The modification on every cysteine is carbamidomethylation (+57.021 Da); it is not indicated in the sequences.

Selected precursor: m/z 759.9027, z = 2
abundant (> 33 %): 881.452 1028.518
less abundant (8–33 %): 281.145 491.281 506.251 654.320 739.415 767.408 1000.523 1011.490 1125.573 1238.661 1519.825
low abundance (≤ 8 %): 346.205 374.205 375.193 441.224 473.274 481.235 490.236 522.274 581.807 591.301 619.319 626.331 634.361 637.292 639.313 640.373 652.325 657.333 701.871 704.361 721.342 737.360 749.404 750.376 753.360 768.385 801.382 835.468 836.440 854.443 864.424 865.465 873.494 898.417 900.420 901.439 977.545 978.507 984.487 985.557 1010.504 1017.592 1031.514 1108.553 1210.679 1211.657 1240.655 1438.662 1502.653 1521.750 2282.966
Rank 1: KYSQFINFPIYV (confidence 99%)
Explained intensity: 71%; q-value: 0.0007; Source protein: Endoplasmin (Hsp90b1, P08113); Order not fixed by the main ion series: K1-F5, Y11-V12
Assignments:
281.15 y2
374.21 int PIY
441.22 b7++
473.27 y4-H2O
490.24 b4-NH3
491.28 y4
506.25 b8-NH3++
626.33 a5
637.29 b5-NH3
654.32 b5
739.42 a6
749.40 b6-H2O
750.38 b6-NH3
767.41 b6
864.42 b7-NH3
865.47 y7
881.45 b7
1000.52 a8
1010.50 b8-H2O
1011.49 b8-NH3
1028.52 b8
1108.55 b9-NH3
1125.57 b9
1238.66 b10

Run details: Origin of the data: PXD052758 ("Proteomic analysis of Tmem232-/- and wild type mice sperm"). Source organism: Mus musculus. Sample details: material: sperm from caudal epididymis; time: 8 weeks old; multiplexed genotypes: Tmem232 knockout and wild type. Protease for the digest: trypsin. The instrument used was timsTOF Pro. Multiply charged fragments may be listed at their singly charged m/z, since the data were charge-deconvoluted.